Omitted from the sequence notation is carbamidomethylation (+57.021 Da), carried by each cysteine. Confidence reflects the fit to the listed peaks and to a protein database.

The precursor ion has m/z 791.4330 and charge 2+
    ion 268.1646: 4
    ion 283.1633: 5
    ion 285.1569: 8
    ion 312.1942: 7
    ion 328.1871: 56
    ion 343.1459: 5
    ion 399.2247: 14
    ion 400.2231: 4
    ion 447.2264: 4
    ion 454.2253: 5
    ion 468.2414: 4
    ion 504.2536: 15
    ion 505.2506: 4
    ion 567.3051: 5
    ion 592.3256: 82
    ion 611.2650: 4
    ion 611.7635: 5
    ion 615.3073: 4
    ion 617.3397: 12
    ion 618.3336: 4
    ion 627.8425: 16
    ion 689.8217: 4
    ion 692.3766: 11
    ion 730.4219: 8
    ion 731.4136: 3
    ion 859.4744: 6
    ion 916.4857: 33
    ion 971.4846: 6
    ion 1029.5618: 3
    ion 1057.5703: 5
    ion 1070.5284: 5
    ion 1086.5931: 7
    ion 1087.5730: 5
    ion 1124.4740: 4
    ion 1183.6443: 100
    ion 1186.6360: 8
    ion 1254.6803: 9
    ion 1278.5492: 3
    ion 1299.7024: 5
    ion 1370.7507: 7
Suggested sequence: DVLAPGIGEIIGGSQR (prob. 99%)
PTMs: none; Formula: C68H116N20O23; Calculated mass: 1580.8522 Da; Mass error: -0.5 ppm; Share of listed intensity explained: 72%; Backbone bonds with an ion: 8 of 15; From protein: Asparagine--tRNA ligase (asnS, Q1DA04); Residues: 381-396; Taxon: Myxococcus xanthus; Peptide ends: one end was not made by the enzyme
Peak assignments:
    ion 268.1646: 4 [internal-PGI]
    ion 283.1633: 5 [none]
    ion 285.1569: 8 [none]
    ion 312.1942: 7 [none]
    ion 328.1871: 56 [b3]
    ion 343.1459: 5 [none]
    ion 399.2247: 14 [b4]
    ion 400.2231: 4 [none]
    ion 447.2264: 4 [none]
    ion 454.2253: 5 [none]
    ion 468.2414: 4 [none]
    ion 504.2536: 15 [y5]
    ion 505.2506: 4 [none]
    ion 567.3051: 5 [none]
    ion 592.3256: 82 [y12++]
    ion 611.2650: 4 [none]
    ion 611.7635: 5 [none]
    ion 615.3073: 4 [none]
    ion 617.3397: 12 [y6]
    ion 618.3336: 4 [none]
    ion 627.8425: 16 [y13++]
    ion 689.8217: 4 [none]
    ion 692.3766: 11 [none]
    ion 730.4219: 8 [y7]
    ion 731.4136: 3 [none]
    ion 859.4744: 6 [none]
    ion 916.4857: 33 [y9]
    ion 971.4846: 6 [none]
    ion 1029.5618: 3 [y10]
    ion 1057.5703: 5 [none]
    ion 1070.5284: 5 [none]
    ion 1086.5931: 7 [y11]
    ion 1087.5730: 5 [none]
    ion 1124.4740: 4 [none]
    ion 1183.6443: 100 [y12]
    ion 1186.6360: 8 [none]
    ion 1254.6803: 9 [y13]
    ion 1278.5492: 3 [none]
    ion 1299.7024: 5 [none]
    ion 1370.7507: 7 [none]

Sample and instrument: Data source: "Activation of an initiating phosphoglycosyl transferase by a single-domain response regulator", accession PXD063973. Organism of origin: Myxococcus xanthus DK 1622. Sample conditions: strain: DK1622 background; material: cells. The proteins underwent trypsin digestion. These are HCD spectra acquired on Orbitrap Exploris 480.